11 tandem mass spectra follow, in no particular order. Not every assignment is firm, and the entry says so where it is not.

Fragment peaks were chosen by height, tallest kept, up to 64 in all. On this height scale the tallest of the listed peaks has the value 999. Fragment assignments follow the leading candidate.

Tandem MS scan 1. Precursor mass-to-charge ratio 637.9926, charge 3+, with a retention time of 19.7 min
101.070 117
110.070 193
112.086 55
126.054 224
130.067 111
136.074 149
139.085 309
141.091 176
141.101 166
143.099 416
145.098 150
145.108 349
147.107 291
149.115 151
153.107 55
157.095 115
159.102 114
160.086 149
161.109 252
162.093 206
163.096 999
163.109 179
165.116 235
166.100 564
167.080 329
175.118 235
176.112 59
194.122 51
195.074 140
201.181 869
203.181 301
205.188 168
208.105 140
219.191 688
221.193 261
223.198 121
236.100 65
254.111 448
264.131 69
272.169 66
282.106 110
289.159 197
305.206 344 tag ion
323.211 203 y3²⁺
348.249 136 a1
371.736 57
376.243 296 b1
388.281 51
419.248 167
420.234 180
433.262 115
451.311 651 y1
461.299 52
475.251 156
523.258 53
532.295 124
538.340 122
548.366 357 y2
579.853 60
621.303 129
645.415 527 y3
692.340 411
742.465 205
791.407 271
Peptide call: (itraq8)-ASPSC(cam)SNDSGPPK(itraq8)
How sure: doubtful, 30%
Neutral mass: 1910.956 Da

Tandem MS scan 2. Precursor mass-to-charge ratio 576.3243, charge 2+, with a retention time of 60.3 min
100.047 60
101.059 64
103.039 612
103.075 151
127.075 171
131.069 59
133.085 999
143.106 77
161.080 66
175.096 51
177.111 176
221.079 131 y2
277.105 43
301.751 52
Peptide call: (itraq8)-VQSRRDS
How sure: tentative, 50%
Neutral mass: 1150.634 Da

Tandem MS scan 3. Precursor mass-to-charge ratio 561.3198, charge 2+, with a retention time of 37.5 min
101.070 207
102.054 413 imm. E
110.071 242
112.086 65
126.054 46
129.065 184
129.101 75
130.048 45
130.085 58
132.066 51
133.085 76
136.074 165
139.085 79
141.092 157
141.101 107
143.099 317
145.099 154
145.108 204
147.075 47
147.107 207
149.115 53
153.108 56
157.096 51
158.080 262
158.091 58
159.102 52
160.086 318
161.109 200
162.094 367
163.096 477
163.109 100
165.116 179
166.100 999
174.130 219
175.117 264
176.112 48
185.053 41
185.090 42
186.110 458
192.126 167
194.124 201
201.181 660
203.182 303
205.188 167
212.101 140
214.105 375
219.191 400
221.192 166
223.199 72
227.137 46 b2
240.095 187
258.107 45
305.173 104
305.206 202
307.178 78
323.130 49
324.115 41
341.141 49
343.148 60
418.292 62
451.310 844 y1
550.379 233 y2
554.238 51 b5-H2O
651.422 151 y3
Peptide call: (ac)-ALEDTVK(itraq8)
How sure: tentative, 40%
Neutral mass: 1120.625 Da

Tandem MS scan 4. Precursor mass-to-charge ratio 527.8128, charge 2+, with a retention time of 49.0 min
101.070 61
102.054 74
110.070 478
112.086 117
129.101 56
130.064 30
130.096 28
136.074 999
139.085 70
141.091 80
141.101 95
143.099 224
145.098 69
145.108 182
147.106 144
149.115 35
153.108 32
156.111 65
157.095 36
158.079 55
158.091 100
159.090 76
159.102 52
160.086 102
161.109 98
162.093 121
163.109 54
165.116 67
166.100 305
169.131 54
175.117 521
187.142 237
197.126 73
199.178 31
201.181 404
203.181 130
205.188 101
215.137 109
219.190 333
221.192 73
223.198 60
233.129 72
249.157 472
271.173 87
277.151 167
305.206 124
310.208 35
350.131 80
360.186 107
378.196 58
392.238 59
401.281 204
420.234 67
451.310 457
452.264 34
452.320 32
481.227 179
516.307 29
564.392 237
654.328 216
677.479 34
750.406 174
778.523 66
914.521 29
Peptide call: unidentified
Neutral mass: 1053.611 Da

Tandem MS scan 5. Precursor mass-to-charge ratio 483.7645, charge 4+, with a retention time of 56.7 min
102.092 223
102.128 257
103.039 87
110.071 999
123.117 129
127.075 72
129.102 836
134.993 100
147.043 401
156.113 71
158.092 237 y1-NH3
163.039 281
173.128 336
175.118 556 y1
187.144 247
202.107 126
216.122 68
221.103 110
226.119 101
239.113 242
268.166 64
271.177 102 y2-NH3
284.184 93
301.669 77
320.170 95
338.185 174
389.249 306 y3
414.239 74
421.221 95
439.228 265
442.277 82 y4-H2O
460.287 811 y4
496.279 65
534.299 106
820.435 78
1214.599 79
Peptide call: (itraq8)-ILTISSSLEGS(ph)ATIR
How sure: doubtful, 25%
Other candidates: (itraq8)-ILTISSS(ph)LEGSATIR [doubtful, 5%]; (itraq8)-ILTIS(ph)SSLEGSATIR [doubtful, 5%]; (itraq8)-ILT(ph)ISSSLEGSATIR [doubtful, 5%]
The fragments leave the site open.
Neutral mass: 1931.029 Da

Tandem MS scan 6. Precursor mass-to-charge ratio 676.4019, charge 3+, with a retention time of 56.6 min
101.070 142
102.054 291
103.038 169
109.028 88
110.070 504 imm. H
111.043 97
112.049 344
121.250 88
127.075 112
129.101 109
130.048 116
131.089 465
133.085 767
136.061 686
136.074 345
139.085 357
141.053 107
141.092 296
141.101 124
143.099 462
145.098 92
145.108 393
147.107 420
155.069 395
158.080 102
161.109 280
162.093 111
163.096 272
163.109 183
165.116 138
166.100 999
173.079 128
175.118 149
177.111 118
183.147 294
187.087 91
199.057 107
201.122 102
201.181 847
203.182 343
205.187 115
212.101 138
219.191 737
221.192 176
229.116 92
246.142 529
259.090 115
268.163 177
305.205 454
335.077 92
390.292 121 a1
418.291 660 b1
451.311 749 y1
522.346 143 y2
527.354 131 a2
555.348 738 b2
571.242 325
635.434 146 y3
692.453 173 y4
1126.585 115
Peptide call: (itraq8)-LHPGGPFDPLGLAK(itraq8)
How sure: leaning, 70%
Neutral mass: 2026.184 Da

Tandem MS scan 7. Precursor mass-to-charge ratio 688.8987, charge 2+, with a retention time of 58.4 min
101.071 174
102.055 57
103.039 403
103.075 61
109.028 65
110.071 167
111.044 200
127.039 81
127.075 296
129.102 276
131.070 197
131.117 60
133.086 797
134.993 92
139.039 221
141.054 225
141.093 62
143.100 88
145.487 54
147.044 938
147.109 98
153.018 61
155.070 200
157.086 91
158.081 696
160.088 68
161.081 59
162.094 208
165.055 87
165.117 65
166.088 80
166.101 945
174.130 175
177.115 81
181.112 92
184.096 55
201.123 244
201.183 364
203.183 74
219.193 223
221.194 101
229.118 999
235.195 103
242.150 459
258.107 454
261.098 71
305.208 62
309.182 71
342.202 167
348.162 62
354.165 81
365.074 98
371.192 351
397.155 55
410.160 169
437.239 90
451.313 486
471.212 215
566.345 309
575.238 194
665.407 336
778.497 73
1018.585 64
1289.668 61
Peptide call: none found
Neutral mass: 1375.783 Da

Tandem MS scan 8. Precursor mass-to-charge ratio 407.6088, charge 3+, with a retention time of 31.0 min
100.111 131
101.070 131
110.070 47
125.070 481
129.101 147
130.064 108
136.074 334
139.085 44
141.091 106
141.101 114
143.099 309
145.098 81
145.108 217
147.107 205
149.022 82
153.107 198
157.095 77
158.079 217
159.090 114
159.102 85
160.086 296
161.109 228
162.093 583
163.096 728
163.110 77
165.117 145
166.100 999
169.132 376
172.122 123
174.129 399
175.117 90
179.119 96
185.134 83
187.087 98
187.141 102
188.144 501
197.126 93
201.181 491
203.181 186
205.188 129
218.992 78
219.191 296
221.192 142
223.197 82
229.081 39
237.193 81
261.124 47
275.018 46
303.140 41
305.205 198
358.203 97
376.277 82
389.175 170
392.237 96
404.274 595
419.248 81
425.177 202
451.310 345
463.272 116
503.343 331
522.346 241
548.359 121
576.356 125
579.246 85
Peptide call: unassigned
Neutral mass: 1219.805 Da

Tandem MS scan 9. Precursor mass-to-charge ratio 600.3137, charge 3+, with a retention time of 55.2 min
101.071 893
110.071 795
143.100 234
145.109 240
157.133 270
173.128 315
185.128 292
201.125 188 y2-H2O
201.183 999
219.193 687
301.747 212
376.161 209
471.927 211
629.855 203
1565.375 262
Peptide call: (itraq8)-TLGMK(itraq8)MET(ph)VT
How sure: doubtful, 30%
Other candidates: (itraq8)-T(ph)LGMK(itraq8)METVT [doubtful, 20%]; (itraq8)-TLGMK(itraq8)METVT(ph) [doubtful, 5%]
The fragments leave the site open.
Neutral mass: 1797.919 Da

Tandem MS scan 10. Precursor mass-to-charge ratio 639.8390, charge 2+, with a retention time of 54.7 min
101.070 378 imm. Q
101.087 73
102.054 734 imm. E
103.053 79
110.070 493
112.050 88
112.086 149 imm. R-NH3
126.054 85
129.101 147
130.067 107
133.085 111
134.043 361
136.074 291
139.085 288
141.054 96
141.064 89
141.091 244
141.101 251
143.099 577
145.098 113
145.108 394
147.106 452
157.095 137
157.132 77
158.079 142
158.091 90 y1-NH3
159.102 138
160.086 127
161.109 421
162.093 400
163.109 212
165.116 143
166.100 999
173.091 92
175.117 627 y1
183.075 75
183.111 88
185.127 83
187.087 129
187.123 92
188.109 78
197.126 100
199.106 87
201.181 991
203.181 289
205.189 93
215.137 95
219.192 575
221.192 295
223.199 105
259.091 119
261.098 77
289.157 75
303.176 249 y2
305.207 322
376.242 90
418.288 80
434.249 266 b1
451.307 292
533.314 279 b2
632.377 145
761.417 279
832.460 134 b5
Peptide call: (itraq8)-EVANNGSQR
How sure: tentative, 60%
Neutral mass: 1277.663 Da

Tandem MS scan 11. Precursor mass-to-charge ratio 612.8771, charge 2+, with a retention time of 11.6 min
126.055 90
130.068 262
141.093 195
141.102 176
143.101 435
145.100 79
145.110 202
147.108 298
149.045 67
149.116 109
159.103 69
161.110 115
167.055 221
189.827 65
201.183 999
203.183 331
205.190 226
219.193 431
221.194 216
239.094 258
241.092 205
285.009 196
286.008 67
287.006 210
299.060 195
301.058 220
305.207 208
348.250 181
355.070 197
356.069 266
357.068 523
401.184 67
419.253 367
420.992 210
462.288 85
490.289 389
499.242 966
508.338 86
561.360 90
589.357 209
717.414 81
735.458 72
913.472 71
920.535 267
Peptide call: none found
Neutral mass: 1223.740 Da

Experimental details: Cleaved with trypsin. The peptide ions were fragmented by HCD; the mass spectrometer was Q Exactive HF.